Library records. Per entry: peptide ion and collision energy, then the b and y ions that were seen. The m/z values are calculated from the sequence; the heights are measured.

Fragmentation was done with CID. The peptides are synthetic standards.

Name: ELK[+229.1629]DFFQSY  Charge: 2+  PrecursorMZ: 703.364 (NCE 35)
BEGIN PEAKS
243.134 ... 57 b2+
269.113 ... 113 y2+
397.172 ... 132 y3+
431.747 ... 38 b5++
505.281 ... 132 b6++
544.240 ... 94 y4+
569.311 ... 754 b7++
582.300 ... 132 y7++
600.392 ... 264 b3+
612.827 ... 999 b8++
638.842 ... 264 y8++
691.309 ... 38 y5+
715.419 ... 113 b4+
806.336 ... 75 y6+
862.487 ... 283 b5+
1009.556 ... 452 b6+
1137.614 ... 170 b7+
1163.593 ... 38 y7+
END PEAKS

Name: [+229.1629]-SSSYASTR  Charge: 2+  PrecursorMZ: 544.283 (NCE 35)
BEGIN PEAKS
175.119 ... 250 y1+
217.622 ... 10 y4++
276.167 ... 60 y2+
299.153 ... 60 y5++
317.202 ... 160 b1+
363.199 ... 90 y3+
386.185 ... 40 y7++
404.234 ... 140 b2+
434.236 ... 140 y4+
491.266 ... 270 b3+
597.299 ... 160 y5+
654.330 ... 539 b4+
684.331 ... 180 y6+
725.367 ... 999 b5+
771.363 ... 340 y7+
812.399 ... 569 b6+
913.446 ... 410 b7+
END PEAKS

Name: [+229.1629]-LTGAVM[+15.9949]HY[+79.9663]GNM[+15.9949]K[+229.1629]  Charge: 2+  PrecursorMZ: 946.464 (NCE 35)
BEGIN PEAKS
343.254 ... 80 b1+
376.276 ... 90 y1+
444.302 ... 110 b2+
501.323 ... 80 b3+
523.311 ... 30 y2+
572.361 ... 210 b4+
628.291 ... 30 b9++
660.788 ... 30 y8++
671.429 ... 350 b5+
685.312 ... 40 b10++
694.376 ... 110 y4+
724.817 ... 20 y10++
758.830 ... 20 b11++
775.341 ... 120 y11++
818.464 ... 170 b6+
937.405 ... 999 y5+
955.523 ... 80 b7+
1074.464 ... 160 y6+
1198.553 ... 60 b8+
1221.500 ... 150 y7+
1255.574 ... 30 b9+
1320.568 ... 70 y8+
1369.617 ... 80 b10+
1391.605 ... 20 y9+
1448.626 ... 50 y10+
1516.653 ... 70 b11+
1549.674 ... 90 y11+
END PEAKS

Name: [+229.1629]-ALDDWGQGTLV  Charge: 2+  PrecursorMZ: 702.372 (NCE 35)
BEGIN PEAKS
231.170 ... 154 y2+
517.298 ... 77 y5+
574.320 ... 154 y6+
644.345 ... 999 b4+
830.425 ... 230 b5+
887.446 ... 154 b6+
1015.505 ... 230 b7+
1173.574 ... 384 b9+
END PEAKS

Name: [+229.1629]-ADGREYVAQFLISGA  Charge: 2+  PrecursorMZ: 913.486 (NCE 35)
BEGIN PEAKS
301.207 ... 10 b1+
416.234 ... 140 b2+
460.277 ... 10 y5+
510.769 ... 20 b7++
546.288 ... 20 b8++
610.317 ... 260 b9++
629.357 ... 10 b4+
683.851 ... 709 b10++
740.393 ... 899 b11++
758.399 ... 30 b5+
796.935 ... 999 b12++
806.441 ... 20 y8+
840.451 ... 300 b13++
868.962 ... 380 b14++
921.463 ... 20 b6+
1020.531 ... 70 b7+
1091.568 ... 60 b8+
1219.627 ... 80 b9+
1366.695 ... 60 b10+
1410.738 ... 160 y13+
1479.779 ... 50 b11+
1525.765 ... 10 y14+
1592.863 ... 10 b12+
END PEAKS

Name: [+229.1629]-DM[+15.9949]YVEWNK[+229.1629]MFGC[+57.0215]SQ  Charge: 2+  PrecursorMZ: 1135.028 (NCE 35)
BEGIN PEAKS
345.197 ... 311 b1+
492.233 ... 89 b2+
598.229 ... 111 y5+
655.296 ... 200 b3+
729.269 ... 155 y6+
754.364 ... 266 b4+
770.897 ... 355 b8++
836.417 ... 621 b9++
883.407 ... 488 b5+
889.416 ... 44 y12++
909.952 ... 999 b10++
938.462 ... 400 b11++
962.933 ... 22 y13++
1018.478 ... 799 b12++
1061.994 ... 821 b13++
1069.486 ... 244 b6+
1086.527 ... 444 y7+
1183.529 ... 222 b7+
1200.570 ... 710 y8+
1386.650 ... 910 y9+
1515.692 ... 688 y10+
1540.787 ... 133 b8+
1614.761 ... 244 y11+
1671.828 ... 89 b9+
1777.824 ... 133 y12+
1818.896 ... 22 b10+
1924.859 ... 111 y13+
END PEAKS

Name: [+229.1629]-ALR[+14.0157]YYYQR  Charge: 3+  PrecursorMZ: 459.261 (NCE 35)
BEGIN PEAKS
175.119 ... 220 y1+
233.624 ... 10 y3++
292.708 ... 310 b3++
301.207 ... 130 b1+
303.178 ... 70 y2+
374.239 ... 160 b4++
396.687 ... 60 y5++
414.291 ... 200 b2+
466.241 ... 360 y3+
481.746 ... 10 y6++
537.303 ... 839 b6++
538.288 ... 130 y7++
584.408 ... 10 b3+
601.332 ... 999 b7++
629.304 ... 360 y4+
792.367 ... 270 y5+
910.535 ... 50 b5+
1073.598 ... 70 b6+
END PEAKS

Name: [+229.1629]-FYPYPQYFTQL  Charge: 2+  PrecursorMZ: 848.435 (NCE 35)
BEGIN PEAKS
260.160 ... 40 y2+
361.208 ... 120 y3+
377.239 ... 150 b1+
508.277 ... 180 y4+
540.302 ... 380 b2+
637.355 ... 40 b3+
671.340 ... 160 y5+
799.398 ... 70 y6+
800.418 ... 999 b4+
896.451 ... 659 y7+
897.471 ... 240 b5+
1025.529 ... 400 b6+
1156.567 ... 270 y9+
1188.593 ... 539 b7+
1319.631 ... 80 y10+
1335.661 ... 330 b8+
1436.709 ... 240 b9+
END PEAKS

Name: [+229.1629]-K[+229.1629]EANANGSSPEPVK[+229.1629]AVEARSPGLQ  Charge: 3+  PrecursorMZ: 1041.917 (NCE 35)
BEGIN PEAKS
358.739 ... 12 b2++
414.235 ... 72 y4+
429.227 ... 24 y8++
451.279 ... 24 b4++
486.798 ... 12 b5++
501.267 ... 36 y5+
543.819 ... 120 b6++
572.330 ... 84 b7++
587.428 ... 168 b1+
615.846 ... 108 b8++
657.368 ... 60 y6+
659.362 ... 132 b9++
692.909 ... 168 y11++
707.888 ... 24 b10++
716.471 ... 229 b2+
728.405 ... 578 y7+
742.443 ... 36 y12++
772.409 ... 180 b11++
787.508 ... 96 b3+
790.970 ... 999 y13++
820.936 ... 12 b12++
855.491 ... 144 y14++
857.448 ... 229 y8+
870.470 ... 96 b13++
901.551 ... 168 b4+
904.017 ... 722 y15++
947.533 ... 229 y16++
956.516 ... 205 y9+
972.588 ... 108 b5+
991.049 ... 265 y17++
1019.560 ... 493 y18++
1027.553 ... 265 y10+
1049.099 ... 180 b14++
1076.582 ... 48 y19++
1084.618 ... 229 b15++
1086.631 ... 168 b6+
1112.100 ... 48 y20++
1134.152 ... 265 b16++
1143.652 ... 72 b7+
1169.122 ... 60 y21++
1198.673 ... 806 b17++
1204.640 ... 205 y22++
1230.684 ... 120 b8+
1234.192 ... 156 b18++
1269.161 ... 144 y23++
1312.242 ... 60 b19++
1317.716 ... 205 b9+
1355.758 ... 48 b20++
1384.811 ... 96 y11+
1404.285 ... 24 b21++
1414.769 ... 36 b10+
1432.795 ... 24 b22++
1483.879 ... 878 y12+
1489.337 ... 120 b23++
1543.812 ... 385 b11+
1580.932 ... 156 y13+
1739.933 ... 60 b13+
1807.027 ... 60 y15+
END PEAKS

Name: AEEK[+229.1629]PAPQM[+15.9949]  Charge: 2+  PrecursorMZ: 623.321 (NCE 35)
BEGIN PEAKS
294.112 ... 10 y2+
391.165 ... 729 y3+
392.724 ... 90 b5++
458.760 ... 70 y6++
462.202 ... 20 y4+
476.769 ... 20 b7++
523.281 ... 60 y7++
540.798 ... 380 b8++
559.254 ... 619 y5+
687.387 ... 569 b4+
784.440 ... 10 b5+
855.477 ... 999 b6+
916.512 ... 10 y6+
952.530 ... 20 b7+
1080.589 ... 50 b8+
END PEAKS

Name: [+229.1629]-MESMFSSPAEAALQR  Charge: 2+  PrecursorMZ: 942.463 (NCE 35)
BEGIN PEAKS
303.178 ... 30 y2+
361.211 ... 160 b1+
416.262 ... 40 y3+
487.299 ... 50 y4+
490.253 ... 360 b2+
558.336 ... 480 y5+
577.285 ... 290 b3+
687.378 ... 60 y6+
697.840 ... 20 y13++
708.326 ... 430 b4+
758.416 ... 40 y7+
855.394 ... 999 b5+
1029.532 ... 829 y10+
1126.511 ... 10 b8+
1176.601 ... 440 y11+
1197.548 ... 90 b9+
1307.641 ... 200 y12+
1326.591 ... 310 b10+
1394.673 ... 440 y13+
1397.628 ... 110 b11+
1468.665 ... 130 b12+
1523.716 ... 260 y14+
1581.749 ... 80 b13+
1709.808 ... 140 b14+
END PEAKS

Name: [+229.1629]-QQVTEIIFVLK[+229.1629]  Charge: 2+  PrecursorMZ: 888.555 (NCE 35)
BEGIN PEAKS
358.229 ... 370 b1+
376.276 ... 749 y1+
486.287 ... 649 b2+
489.360 ... 859 y2+
585.356 ... 599 b3+
588.428 ... 500 y3+
686.403 ... 310 b4+
735.497 ... 919 y4+
815.446 ... 969 b5+
848.581 ... 849 y5+
928.530 ... 999 b6+
961.665 ... 470 y6+
1041.614 ... 959 b7+
1090.707 ... 290 y7+
1188.683 ... 669 b8+
1191.755 ... 899 y8+
1287.751 ... 669 b9+
1290.823 ... 380 y9+
1400.835 ... 340 b10+
1418.882 ... 420 y10+
END PEAKS

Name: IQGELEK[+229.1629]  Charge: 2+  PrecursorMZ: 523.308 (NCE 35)
BEGIN PEAKS
242.150 ... 320 b2+
299.171 ... 40 b3+
376.276 ... 370 y1+
402.737 ... 10 y5++
428.214 ... 190 b4+
466.766 ... 160 y6++
505.318 ... 659 y2+
541.298 ... 110 b5+
618.402 ... 370 y3+
670.341 ... 130 b6+
747.445 ... 60 y4+
804.466 ... 999 y5+
END PEAKS